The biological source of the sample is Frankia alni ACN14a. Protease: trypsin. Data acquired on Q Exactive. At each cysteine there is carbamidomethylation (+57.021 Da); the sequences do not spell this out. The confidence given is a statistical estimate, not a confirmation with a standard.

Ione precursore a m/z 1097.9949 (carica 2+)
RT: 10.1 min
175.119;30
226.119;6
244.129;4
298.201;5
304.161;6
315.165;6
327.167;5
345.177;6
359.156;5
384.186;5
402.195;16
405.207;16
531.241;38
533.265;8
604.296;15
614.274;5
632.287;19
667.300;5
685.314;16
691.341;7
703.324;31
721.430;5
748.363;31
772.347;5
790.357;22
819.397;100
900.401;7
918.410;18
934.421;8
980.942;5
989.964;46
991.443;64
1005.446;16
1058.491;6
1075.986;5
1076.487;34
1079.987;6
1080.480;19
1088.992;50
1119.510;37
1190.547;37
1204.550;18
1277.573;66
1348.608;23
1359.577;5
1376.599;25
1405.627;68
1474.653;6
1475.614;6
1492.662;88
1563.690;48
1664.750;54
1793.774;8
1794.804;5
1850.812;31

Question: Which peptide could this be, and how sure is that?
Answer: TDKGETASGASAQGDAGSAQTER 99%

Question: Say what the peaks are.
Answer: 175.119 (y1), 244.129 (int DK), 304.161 (y2), 315.165 (int KGE), 327.167 (b3-H2O), 345.177 (b3), 359.156 (int QTE), 384.186 (b4-H2O), 402.195 (b4), 405.207 (y3), 531.241 (b5), 533.265 (y4), 604.296 (y5), 614.274 (b6-H2O), 632.287 (b6), 685.314 (b7-H2O), 691.341 (y6), 703.324 (b7), 748.363 (y7), 772.347 (b8-H2O), 790.357 (b8), 819.397 (y8), 900.401 (b10-H2O), 918.410 (b10), 934.421 (y9), 980.942 (y21-H2O(2+)), 989.964 (y21(2+)), 991.443 (y10), 1005.446 (b11), 1076.487 (b12), 1088.992 (precursor-H2O(2+)), 1119.510 (y11), 1190.547 (y12), 1204.550 (b13), 1277.573 (y13), 1348.608 (y14), 1359.577 (b15-NH3), 1376.599 (b15), 1405.627 (y15), 1474.653 (y16-H2O), 1492.662 (y16), 1563.690 (y17), 1664.750 (y18), 1793.774 (y19), 1850.812 (y20)

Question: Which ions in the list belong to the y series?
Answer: y1, y2, y3, y4, y5, y6, y7, y8, y9, y10, y11, y12, y13, y14, y15, y16, y17, y18, y19, y20 and y21.